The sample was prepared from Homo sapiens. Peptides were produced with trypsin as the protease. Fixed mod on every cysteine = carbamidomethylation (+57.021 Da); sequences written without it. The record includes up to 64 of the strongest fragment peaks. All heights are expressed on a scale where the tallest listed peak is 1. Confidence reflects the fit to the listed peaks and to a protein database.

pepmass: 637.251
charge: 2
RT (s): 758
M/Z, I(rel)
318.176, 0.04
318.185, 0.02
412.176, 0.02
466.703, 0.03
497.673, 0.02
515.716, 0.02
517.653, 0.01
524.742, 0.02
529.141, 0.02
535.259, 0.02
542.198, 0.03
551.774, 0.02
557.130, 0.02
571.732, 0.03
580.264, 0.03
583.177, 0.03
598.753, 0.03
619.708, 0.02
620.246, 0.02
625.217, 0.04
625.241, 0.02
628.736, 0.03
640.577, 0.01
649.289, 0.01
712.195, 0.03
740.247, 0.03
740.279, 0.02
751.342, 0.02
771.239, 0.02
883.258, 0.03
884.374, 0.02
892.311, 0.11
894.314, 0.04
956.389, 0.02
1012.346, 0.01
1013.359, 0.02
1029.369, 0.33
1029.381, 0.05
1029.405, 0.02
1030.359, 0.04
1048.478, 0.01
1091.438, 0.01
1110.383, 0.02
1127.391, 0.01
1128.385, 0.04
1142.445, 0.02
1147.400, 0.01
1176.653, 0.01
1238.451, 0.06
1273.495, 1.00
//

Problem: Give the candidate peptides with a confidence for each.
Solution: MLHY(ph)DSEGNK
Chance of being right: 99%
Competing matches: none

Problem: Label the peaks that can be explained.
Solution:
y3 318.176
y9^2+ 571.732
b4 625.217
p-17^2+ 628.736
y6 649.289
b5 740.247
y7 892.311
y8-17 1012.346
b8 1013.359
y8 1029.369
b9 1127.391
y9 1142.445
p 1273.495

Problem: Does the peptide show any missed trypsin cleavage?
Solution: No.